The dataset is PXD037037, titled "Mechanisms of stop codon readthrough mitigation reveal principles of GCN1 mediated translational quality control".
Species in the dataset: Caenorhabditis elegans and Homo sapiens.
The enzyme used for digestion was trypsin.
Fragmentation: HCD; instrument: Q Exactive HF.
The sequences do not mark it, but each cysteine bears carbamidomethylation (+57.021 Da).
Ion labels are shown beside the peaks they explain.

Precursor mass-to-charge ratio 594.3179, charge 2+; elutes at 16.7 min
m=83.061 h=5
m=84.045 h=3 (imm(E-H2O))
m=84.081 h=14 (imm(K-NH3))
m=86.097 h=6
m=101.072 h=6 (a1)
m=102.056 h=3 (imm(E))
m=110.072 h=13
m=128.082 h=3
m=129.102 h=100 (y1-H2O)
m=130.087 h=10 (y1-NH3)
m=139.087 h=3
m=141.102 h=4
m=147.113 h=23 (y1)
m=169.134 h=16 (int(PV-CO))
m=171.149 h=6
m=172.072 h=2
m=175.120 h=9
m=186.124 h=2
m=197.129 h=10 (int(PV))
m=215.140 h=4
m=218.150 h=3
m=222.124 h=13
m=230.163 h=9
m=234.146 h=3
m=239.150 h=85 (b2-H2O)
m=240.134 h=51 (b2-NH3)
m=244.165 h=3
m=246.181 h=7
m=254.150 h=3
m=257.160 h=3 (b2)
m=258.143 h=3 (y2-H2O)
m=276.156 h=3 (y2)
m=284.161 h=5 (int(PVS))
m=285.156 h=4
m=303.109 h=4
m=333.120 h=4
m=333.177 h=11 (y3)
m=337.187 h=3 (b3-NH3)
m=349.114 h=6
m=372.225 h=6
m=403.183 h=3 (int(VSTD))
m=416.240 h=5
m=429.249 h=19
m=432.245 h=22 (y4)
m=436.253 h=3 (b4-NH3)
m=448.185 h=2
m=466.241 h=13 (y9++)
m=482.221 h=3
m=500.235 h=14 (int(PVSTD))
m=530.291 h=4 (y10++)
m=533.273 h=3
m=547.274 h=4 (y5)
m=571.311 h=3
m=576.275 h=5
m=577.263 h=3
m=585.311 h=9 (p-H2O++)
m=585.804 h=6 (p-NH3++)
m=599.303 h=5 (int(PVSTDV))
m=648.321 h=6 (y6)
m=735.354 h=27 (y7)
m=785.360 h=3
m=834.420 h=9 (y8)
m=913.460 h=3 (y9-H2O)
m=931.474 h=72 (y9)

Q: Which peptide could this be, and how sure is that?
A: QKPVSTDVGEK
ID confidence: 99%

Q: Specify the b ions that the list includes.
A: b2.

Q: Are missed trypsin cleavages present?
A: None.

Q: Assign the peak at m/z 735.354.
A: The ion at m/z 735.354 is y7, corresponding to the last 7 residues (STDVGEK), charge 1+.